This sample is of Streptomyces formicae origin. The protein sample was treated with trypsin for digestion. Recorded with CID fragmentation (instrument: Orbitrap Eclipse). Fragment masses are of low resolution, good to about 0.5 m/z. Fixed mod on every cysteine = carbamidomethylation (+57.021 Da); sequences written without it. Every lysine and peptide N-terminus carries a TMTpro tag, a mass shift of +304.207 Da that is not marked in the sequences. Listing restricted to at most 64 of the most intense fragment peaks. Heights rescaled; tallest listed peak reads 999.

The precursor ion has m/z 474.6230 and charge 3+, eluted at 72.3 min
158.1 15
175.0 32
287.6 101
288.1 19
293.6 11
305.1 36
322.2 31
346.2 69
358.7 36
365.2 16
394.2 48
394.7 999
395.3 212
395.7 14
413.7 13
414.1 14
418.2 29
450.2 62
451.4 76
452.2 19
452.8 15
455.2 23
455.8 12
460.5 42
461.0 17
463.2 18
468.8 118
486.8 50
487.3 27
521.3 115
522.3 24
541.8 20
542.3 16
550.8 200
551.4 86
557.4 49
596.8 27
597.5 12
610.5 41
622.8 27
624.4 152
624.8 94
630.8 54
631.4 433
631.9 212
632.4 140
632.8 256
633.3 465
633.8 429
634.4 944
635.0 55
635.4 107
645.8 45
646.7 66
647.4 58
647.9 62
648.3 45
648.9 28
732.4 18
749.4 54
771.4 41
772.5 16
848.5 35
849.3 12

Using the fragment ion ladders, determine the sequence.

The precursor ion (m/z 474.6230, charge 3+) has a neutral mass of 1420.847 Da.

Start at 19.018 (water plus a proton) and follow the y series from the C-terminus:
y1 175.0: +156.0 = R
y2 322.2: +147.2 = F
y3 450.2: +128.0 = Q
y4 521.3: +71.1 = A
y5 634.4: +113.1 = L/I
y6 749.4: +115.0 = D
y7 848.5: +99.1 = V
Interval from the last y ion to the full peptide (MH+): 573.4 = possibly L/I + R, after taking off the terminal +304.21 (order not shown)

Combined: [573.4]VDLAQFR. These steps give only the mass of each gap. I and L are not distinguished.

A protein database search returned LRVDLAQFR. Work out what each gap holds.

- [+304.2071]-LR: calculated 573.392, observed 573.4
Total: 1420.848 Da calculated, 1420.847 Da from the precursor.

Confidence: almost certain, 99%
Marked peaks: {"175.0": "y1", "322.2": "y2", "450.2": "y3", "521.3": "y4", "634.4": "y5", "749.4": "y6", "848.5": "y7", "418.2": "b1", "287.6": "b2^2", "394.7": "b4^2", "451.4": "b5^2", "486.8": "b6^2", "550.8": "b7^2", "624.4": "b8^2", "557.4": "b2-17", "468.8": "precursor-18^3", "522.3": "y4 iso1", "849.3": "y7 iso1"}